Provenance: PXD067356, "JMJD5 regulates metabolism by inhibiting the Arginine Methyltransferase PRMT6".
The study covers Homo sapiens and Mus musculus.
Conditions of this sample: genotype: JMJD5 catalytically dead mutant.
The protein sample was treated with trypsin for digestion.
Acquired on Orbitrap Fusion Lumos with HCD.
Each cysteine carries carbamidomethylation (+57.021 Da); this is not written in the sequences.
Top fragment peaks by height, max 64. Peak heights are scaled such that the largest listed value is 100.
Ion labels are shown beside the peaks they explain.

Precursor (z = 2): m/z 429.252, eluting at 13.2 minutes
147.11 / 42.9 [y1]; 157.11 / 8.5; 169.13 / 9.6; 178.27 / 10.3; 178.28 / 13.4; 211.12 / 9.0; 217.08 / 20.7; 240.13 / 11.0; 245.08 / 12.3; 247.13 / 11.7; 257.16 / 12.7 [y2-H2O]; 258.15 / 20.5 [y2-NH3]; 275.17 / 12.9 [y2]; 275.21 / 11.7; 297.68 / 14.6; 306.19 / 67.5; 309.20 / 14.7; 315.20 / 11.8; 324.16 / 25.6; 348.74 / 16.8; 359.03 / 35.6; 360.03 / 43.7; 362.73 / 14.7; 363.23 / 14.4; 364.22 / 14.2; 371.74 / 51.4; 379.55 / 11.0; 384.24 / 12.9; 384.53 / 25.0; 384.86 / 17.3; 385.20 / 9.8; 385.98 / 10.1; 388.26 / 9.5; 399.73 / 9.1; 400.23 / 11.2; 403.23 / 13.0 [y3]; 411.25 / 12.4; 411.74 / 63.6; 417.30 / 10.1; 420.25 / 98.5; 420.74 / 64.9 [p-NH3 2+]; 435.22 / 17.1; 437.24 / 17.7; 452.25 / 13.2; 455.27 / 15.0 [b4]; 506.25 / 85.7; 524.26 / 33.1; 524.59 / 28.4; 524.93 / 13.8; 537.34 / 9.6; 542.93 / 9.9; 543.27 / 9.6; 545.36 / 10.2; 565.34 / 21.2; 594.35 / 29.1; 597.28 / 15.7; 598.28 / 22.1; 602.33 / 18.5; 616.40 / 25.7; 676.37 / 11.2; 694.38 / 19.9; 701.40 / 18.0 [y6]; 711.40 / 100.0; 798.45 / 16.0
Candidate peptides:
1. RGQLQQK, 30%
2. RNLAQQK, 25%
3. something unlisted, 45%
The fragments do not clearly separate these candidates.